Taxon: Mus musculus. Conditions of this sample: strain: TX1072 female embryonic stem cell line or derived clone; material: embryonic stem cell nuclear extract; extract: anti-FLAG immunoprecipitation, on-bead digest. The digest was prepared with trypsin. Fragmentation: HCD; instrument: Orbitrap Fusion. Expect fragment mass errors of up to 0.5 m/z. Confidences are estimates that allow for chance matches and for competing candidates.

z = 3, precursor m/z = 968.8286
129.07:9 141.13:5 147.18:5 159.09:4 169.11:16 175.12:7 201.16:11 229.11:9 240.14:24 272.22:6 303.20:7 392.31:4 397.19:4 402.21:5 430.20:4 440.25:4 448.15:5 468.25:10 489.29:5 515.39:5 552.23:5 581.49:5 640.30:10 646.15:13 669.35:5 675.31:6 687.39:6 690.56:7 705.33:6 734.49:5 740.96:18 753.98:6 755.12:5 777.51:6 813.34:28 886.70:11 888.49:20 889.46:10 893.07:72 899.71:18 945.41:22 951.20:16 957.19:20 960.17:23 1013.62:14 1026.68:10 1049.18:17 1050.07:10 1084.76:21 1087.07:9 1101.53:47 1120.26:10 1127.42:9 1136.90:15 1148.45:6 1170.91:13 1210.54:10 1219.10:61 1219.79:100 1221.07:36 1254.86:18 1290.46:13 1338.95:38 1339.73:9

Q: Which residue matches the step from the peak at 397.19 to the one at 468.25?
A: The residue matching the gap of 71.06 is alanine (A), residue mass 71.04.

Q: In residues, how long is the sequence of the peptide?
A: 29 residues.

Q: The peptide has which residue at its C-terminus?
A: R, that is, arginine.

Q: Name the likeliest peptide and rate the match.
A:
  VEPAAPTAAALDTTDTPGTPAATEQVRPR (99%)

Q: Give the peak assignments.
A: 893.07: y27(3+); 1219.10: y24(2+); 1338.95: y27(2+); 813.34: y24(3+); 1084.76: y21(2+); 957.19: y18(2+); 740.96: y14(2+); 899.71: y17(2+); 1254.86: y25(2+); 1049.18: y20(2+); 1013.62: y19(2+); 1290.46: y26(2+); 1170.91: y23(2+); 201.16: a2; 1120.26: y22(2+); 468.25: b5; 229.11: b2; 175.12: y1; 690.56: y13(2+); 272.22: y2; 397.19: b4